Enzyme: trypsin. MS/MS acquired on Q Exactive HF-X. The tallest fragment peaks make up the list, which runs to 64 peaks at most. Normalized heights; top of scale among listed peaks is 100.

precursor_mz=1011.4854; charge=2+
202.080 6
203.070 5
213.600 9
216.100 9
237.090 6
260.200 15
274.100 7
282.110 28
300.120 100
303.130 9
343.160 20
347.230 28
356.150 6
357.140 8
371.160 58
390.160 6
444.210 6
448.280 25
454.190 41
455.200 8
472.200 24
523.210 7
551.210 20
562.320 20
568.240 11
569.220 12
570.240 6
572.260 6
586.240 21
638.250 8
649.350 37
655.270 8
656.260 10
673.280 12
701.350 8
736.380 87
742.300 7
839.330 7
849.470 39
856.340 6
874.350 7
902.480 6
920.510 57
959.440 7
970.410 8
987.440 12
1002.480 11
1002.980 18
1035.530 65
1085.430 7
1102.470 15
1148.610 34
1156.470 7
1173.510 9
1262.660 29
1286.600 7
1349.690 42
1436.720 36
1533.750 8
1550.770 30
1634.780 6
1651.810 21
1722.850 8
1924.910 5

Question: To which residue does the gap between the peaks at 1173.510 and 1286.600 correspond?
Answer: The two peaks differ by 113.090; this matches leucine or isoleucine (L/I), residue mass 113.084.

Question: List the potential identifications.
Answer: PSDATNSSNLDALSSNTSLK 0.99

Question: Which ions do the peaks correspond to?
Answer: 260.200: y2, 347.230: y3, 448.280: y4, 562.320: y5, 649.350: y6, 736.380: y7, 849.470: y8, 920.510: y9, 1035.530: y10, 1148.610: y11, 1262.660: y12, 1349.690: y13, 1436.720: y14, 1550.770: y15, 1651.810: y16, 1722.850: y17, 1924.910: y19, 300.120: b3, 371.160: b4, 472.200: b5, 586.240: b6, 673.280: b7, 874.350: b9, 987.440: b10, 1102.470: b11, 1173.510: b12, 1286.600: b13, 902.480: y9-H2O, 1533.750: y15-NH3, 1634.780: y16-NH3, 282.110: b3-H2O, 454.190: b5-H2O, 568.240: b6-H2O, 569.220: b6-NH3, 655.270: b7-H2O, 656.260: b7-NH3, 742.300: b8-H2O, 856.340: b9-H2O, 970.410: b10-NH3, 1085.430: b11-NH3, 1156.470: b12-NH3, 343.160: a4, 444.210: a5, 959.440: a10, 1002.480: precursor-H2O²⁺, 1002.980: precursor-NH3²⁺, 216.100: int(TN), 303.130: int(TNS), 390.160: int(TNSS)

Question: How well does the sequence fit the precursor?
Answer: The computed m/z is 1011.4847; the error is therefore +0.7 ppm.

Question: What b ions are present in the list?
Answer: b3, b4, b5, b6, b7, b9, b10, b11, b12 and b13.

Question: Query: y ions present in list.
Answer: y2, y3, y4, y5, y6, y7, y8, y9, y10, y11, y12, y13, y14, y15, y16, y17 and y19.